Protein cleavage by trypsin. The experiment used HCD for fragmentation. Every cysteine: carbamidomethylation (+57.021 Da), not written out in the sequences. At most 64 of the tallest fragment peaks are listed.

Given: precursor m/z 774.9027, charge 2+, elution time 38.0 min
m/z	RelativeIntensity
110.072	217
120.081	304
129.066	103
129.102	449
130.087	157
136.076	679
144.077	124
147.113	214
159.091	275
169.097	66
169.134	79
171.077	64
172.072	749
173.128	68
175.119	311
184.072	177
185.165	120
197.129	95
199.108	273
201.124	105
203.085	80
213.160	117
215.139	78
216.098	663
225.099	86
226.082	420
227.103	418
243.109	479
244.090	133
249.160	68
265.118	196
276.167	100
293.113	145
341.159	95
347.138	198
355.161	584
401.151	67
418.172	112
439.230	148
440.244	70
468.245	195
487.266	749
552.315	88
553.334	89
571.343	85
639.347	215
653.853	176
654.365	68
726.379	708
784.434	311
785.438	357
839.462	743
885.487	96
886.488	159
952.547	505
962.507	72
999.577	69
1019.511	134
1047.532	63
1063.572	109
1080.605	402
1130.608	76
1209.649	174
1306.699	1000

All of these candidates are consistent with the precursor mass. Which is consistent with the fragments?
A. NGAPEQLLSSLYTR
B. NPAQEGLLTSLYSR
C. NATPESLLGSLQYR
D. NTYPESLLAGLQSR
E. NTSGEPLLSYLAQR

Answer: A

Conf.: 99%
Peak identities:
y11	1306.699
b2	172.072
y7	839.462
y6	726.379
imm Y	136.076
int(PEQ)	355.161
y8	952.547
b3	243.109
b3-NH3	226.082
int(PE)	227.103
y9	1080.605
y1	175.119
int(PE-CO)	199.108
y5	639.347
int(YT)	265.118
int(PEQL)	468.245
y11^2	653.853
y10	1209.649
y3	439.230
a2	144.077
y9-NH3	1063.572
int(LS)	201.124
int(GA)	129.066
y2	276.167
y4	552.315
b3-H2O	225.099
int(LS-CO)	173.128
int(AP)	169.097